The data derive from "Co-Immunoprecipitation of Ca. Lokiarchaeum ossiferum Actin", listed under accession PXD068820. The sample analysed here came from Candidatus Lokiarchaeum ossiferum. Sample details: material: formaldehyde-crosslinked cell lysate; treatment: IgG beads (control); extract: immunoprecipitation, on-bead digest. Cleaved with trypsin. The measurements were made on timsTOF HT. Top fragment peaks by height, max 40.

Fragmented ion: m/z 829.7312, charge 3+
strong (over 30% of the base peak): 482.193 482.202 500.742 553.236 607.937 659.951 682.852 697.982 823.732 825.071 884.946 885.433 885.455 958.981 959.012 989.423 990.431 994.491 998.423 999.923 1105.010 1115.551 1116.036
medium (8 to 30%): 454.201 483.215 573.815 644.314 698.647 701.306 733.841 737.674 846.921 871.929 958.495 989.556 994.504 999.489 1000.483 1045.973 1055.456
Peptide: no peptide assigned
Measured neutral mass: 2486.172 Da